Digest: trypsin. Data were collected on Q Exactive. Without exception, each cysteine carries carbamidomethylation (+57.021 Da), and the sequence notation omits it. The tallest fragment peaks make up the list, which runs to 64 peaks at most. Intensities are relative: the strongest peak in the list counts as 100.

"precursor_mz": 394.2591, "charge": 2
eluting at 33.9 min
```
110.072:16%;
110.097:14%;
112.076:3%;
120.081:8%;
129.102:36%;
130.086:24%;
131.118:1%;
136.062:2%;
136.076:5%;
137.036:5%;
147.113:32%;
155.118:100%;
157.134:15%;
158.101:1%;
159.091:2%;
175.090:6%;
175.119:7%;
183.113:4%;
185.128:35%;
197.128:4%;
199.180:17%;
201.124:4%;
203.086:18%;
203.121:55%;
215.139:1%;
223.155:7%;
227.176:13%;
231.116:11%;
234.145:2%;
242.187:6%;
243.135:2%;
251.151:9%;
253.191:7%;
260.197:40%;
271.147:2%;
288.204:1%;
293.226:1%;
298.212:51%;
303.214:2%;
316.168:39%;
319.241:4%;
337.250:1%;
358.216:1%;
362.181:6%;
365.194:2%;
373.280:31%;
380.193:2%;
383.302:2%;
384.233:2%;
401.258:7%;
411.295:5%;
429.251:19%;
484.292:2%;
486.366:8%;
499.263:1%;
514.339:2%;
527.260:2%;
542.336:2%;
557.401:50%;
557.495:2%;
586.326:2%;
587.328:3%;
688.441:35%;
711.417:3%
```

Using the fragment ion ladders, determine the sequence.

The precursor m/z of 394.2591 at charge 2+ translates to a neutral mass of 786.504 Da.

y ions in order from the C-terminus, measured from water plus a proton (19.018):
y1 147.113: +128.095 = K
y2 260.197: +113.084 = L/I
y3 373.280: +113.083 = L/I
y4 486.366: +113.086 = L/I
y5 557.401: +71.035 = A
y6 688.441: +131.040 = M
From the end of the y ladder to the whole peptide (MH+): 99.07 = V

The spectrum matches VMAILLK, whose calculated mass is 786.504 Da. The steps do not tell L from I, so the letters chosen there are not shown by the ladders.

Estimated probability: 0.99
Peak labels: 129.102: y1-H2O, 130.086: y1-NH3, 147.113: y1, 203.121: a2, 231.116: b2, 242.187: y2-H2O, 260.197: y2, 298.212: AIL internal, 316.168: MAI internal, 373.280: y3, 411.295: AILL internal, 429.251: MAIL internal, 486.366: y4, 557.401: y5, 688.441: y6